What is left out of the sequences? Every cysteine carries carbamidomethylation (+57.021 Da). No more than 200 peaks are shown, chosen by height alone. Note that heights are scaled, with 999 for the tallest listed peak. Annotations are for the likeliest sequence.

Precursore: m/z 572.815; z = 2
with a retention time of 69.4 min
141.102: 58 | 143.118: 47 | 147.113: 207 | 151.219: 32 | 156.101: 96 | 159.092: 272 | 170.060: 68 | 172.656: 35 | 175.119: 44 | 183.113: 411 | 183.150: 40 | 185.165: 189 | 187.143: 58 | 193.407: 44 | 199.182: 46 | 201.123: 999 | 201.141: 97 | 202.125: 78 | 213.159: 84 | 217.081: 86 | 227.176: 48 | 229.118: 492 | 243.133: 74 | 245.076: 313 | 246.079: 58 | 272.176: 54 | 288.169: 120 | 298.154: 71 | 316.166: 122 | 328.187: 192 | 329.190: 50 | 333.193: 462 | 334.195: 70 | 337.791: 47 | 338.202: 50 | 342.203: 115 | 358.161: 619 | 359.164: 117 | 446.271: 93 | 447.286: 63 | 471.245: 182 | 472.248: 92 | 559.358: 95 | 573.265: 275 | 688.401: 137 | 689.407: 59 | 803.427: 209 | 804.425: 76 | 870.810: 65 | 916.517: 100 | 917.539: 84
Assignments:
y1: 147.113
imm. W: 159.092
internal VL-CO: 185.165
internal LL-CO: 199.182
a2: 201.123
a2 isotope: 202.125
internal VL: 213.159
internal DE-CO: 217.081
internal LL: 227.176
b2: 229.118
internal EL: 243.133
internal DE: 245.076
internal DE isotope: 246.079
y2-NH3: 316.166
internal VLD: 328.187
internal VLD isotope: 329.190
y2: 333.193
y2 isotope: 334.195
b3: 342.203
internal LDE: 358.161
internal LDE isotope: 359.164
y3: 446.271
internal LDEL: 471.245
internal LDEL isotope: 472.248
y4: 559.358
y5: 688.401
y5 isotope: 689.407
y6: 803.427
y6 isotope: 804.425
y7: 916.517
Suggested sequence: EVLDELLWK (high)
PTMs: none | Chemical formula: C54H85N11O16 | From protein: Mitochondrial fusion and transport protein ugo1 (MMYC01_206649, A0A175VZ83) | Residues: 74-82 | Protein's organism: Madurella mycetomatis | Observed mass: 1143.615 Da | Order taken from the database: E1-V2

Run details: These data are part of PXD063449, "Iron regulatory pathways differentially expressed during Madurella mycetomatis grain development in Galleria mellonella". The sample was sourced from Madurella mycetomatis. Digest: trypsin. The fragmentation method was HCD, and the measurements were made on Q Exactive.